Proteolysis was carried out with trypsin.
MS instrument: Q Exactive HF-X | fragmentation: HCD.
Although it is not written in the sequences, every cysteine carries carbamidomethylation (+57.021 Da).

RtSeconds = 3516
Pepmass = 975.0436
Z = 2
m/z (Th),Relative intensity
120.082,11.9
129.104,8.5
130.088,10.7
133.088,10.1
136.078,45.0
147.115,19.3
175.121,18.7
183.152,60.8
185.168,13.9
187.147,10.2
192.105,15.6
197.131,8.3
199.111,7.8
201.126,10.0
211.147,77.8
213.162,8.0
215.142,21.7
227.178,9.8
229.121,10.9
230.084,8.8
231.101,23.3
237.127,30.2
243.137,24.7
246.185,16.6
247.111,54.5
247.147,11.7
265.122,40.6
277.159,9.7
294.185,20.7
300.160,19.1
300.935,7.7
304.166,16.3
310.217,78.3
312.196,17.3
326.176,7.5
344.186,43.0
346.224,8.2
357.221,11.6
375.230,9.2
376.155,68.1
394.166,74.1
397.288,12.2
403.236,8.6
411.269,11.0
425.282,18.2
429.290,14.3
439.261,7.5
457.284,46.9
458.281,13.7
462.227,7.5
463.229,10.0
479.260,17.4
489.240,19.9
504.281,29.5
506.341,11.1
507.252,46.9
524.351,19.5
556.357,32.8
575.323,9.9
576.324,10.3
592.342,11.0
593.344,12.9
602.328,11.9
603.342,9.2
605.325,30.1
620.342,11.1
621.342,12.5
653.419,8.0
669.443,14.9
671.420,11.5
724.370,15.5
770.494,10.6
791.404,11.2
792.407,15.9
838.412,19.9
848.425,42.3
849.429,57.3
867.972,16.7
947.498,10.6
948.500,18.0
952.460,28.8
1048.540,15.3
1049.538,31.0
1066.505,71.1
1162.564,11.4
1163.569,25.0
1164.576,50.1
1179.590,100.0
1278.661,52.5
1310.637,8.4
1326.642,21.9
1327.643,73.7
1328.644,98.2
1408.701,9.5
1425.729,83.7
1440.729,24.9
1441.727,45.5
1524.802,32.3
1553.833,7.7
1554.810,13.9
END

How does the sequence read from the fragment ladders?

Precursor record: m/z 975.0436 | charge 2+ | neutral mass 1948.073 Da.

y ladder, read from the C-terminal end, beginning with water plus a proton (19.018):
y1 175.121: +156.103 = R
y2 304.166: +129.045 = E
y3 403.236: +99.070 = V
y4 504.281: +101.045 = T
y6 724.370: +220.089 = a gap that could be G + Y
y7 838.412: +114.042 = N
y8 952.460: +114.048 = N
y9 1066.505: +114.045 = N
y10 1179.590: +113.085 = L/I
y11 1278.661: +99.071 = V
y12 1425.729: +147.068 = F
y13 1524.802: +99.073 = V
MH+ minus the last y ion: 424.28 = unidentified residues

With a proton (1.007) as the starting point, the b ladder from the N-terminus reads:
b2 215.142: +214.135 = a gap that could be L/I + T
b3 312.196: +97.054 = P
b4 425.282: +113.086 = L/I
b5 524.351: +99.069 = V
b6 671.420: +147.069 = F
b7 770.494: +99.074 = V

From these steps alone: <gap 214.135>PLVFVLNNN<gap 220.089>TVER. I and L are not distinguished.

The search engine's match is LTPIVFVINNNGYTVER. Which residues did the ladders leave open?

- LT: calculated 214.132, observed 214.135
- GY: calculated 220.085, observed 220.089
The peptide's calculated mass is 1948.042 Da.

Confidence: secure
Fragment matches:
| m/z | ion |
|---|---|
| 120.082 | imm F |
| 136.078 | imm Y |
| 175.121 | y1 |
| 187.147 | a2 |
| 197.131 | b2-H2O |
| 215.142 | b2 |
| 294.185 | b3-H2O |
| 304.166 | y2 |
| 310.217 | int PIV |
| 312.196 | b3 |
| 397.288 | a4 |
| 403.236 | y3 |
| 425.282 | b4 |
| 457.284 | int PIVF |
| 504.281 | y4 |
| 506.341 | b5-H2O |
| 524.351 | b5 |
| 556.357 | int PIVFV |
| 669.443 | int PIVFVI |
| 671.420 | b6 |
| 724.370 | y6 |
| 770.494 | b7 |
| 838.412 | y7 |
| 867.972 | y15(2+) |
| 952.460 | y8 |
| 1066.505 | y9 |
| 1162.564 | y10-NH3 |
| 1179.590 | y10 |
| 1278.661 | y11 |
| 1408.701 | y12-NH3 |
| 1425.729 | y12 |
| 1524.802 | y13 |
Another precursor seems to contribute: YTELLYDTVGWTEEVK, 2+, precursor 973.48. Ions: y1 147.115, y2 246.185, b2 265.122, y3 375.230, b3 394.166, b4 507.252, y5 605.325, y6 791.404, y7 848.425, y8 947.498, y9 1048.540, y10 1163.569, y11 1326.642